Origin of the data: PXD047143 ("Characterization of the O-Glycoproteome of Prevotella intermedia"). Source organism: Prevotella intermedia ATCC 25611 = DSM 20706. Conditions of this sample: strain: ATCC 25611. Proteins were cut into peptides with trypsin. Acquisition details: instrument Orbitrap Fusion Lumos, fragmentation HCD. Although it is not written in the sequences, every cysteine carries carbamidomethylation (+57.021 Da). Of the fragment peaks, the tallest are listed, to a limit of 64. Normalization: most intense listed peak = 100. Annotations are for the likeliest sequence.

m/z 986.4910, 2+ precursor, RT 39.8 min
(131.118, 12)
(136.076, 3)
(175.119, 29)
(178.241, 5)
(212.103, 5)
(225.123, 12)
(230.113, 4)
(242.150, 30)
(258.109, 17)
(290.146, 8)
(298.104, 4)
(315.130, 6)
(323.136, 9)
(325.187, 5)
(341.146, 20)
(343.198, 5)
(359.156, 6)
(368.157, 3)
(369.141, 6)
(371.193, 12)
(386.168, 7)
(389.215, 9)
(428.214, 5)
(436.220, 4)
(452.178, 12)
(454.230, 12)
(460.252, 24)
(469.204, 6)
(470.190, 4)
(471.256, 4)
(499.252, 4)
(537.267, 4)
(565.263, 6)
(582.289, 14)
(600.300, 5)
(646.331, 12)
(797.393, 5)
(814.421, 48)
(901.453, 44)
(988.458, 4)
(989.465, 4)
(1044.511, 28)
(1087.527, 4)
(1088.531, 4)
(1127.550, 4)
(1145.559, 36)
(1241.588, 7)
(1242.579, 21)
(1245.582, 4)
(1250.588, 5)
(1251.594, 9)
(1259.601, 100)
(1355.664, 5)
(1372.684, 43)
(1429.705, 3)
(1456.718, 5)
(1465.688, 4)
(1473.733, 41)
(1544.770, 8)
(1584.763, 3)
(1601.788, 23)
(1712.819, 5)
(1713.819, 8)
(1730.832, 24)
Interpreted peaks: 175.119: y1, 290.146: y2, 389.215: y3, 460.252: y4, 646.331: y5, 814.421: y7, 901.453: y8, 1044.511: y9, 1145.559: y10, 1259.601: y11, 1372.684: y12, 1473.733: y13, 1544.770: y14, 1601.788: y15, 1730.832: y16, 242.150: b2, 371.193: b3, 428.214: b4, 499.252: b5, 600.300: b6, 797.393: y7-NH3, 1127.550: y10-H2O, 1241.588: y11-H2O, 1242.579: y11-NH3, 1355.664: y12-NH3, 1456.718: y13-NH3, 1584.763: y15-NH3, 1712.819: y16-H2O, 1713.819: y16-NH3, 225.123: b2-NH3, 582.289: b6-H2O, 343.198: a3, 471.256: a5, 212.103: int. GAT-H2O, 230.113: int. GAT, 258.109: int. QE, 315.130: int. QEG, 341.146: int. NTE[+14.0157]-H2O, 359.156: int. NTE[+14.0157], 386.168: int. QEGA
Candidate peptides: {"IQEGATINTE[+14.0157]SPAWAVDR": "90%"}
Elemental formula: C85H134N24O30
Calculated monoisotopic mass: 1970.9698 Da
Mass error: -1.2 ppm
Share of listed intensity explained: 84%
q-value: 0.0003
Observed mass: 1970.967 Da